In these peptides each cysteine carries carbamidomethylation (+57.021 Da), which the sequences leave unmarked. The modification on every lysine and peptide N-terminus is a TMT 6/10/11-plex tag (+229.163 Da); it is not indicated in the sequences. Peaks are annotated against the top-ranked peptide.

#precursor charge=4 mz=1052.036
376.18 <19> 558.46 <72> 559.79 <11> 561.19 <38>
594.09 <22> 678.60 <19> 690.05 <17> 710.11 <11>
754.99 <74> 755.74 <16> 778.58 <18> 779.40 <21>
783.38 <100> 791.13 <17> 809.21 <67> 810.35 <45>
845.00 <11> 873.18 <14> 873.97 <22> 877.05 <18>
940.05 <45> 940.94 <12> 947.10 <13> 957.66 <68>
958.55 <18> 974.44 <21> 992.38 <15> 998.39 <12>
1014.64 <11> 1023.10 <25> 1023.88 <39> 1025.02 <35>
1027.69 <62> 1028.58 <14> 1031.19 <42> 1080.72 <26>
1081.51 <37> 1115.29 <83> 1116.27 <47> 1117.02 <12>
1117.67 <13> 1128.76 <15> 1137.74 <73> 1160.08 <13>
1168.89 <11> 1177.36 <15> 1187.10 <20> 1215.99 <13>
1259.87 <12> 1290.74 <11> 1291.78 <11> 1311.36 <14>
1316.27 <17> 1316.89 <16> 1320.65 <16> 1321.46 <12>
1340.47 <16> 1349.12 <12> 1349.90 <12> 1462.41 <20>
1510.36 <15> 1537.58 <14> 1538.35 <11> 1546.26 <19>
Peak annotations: 376.18 y1 +K | 561.19 y3 +GQ | 690.05 y4 +E | 947.10 y7 +ADA | 1115.29 y9 +PA | 558.46 y9 2+ | 754.99 y14 2+ | 783.38 y15 2+ +G | 940.05 y18 2+ +PSE | 1023.88 y19 2+ +S[+79.9663] | 1137.74 y21 2+ +LD | 1187.10 y22 2+ +V | 1316.27 y25 2+ +NGS | 710.11 b4 | 809.21 b5 +V | 1320.65 b23 2+ | 1510.36 b28 2+ | 974.44 y19-H3PO4 2+ | 1080.72 b19 2+ or y20 2+ | 1027.69 prec-H3PO4 4+ | 810.35 b5 13C | 1116.27 y9 13C
Match: FFVSVPGNVLATLNGSVLDS[+79.9663]PSEGPGPAAPAADAEGQK
Assignment confidence: 0.65
Competing matches: FFVSVPGNVLATLNGS[+79.9663]VLDSPSEGPGPAAPAADAEGQK (0.15)
Positional isomers that this scan does not fully resolve.
Precursor neutral mass: 4204.115 Da

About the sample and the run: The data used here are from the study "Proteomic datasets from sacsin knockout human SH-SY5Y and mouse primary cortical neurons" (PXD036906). Sample origin: Mus musculus. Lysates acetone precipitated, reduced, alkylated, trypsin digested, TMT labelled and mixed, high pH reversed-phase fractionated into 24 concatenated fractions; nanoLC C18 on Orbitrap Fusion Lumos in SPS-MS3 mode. Digest: trypsin. The data were collected using CID fragmentation. Fragments were measured at unit resolution, so match them within 0.5 m/z.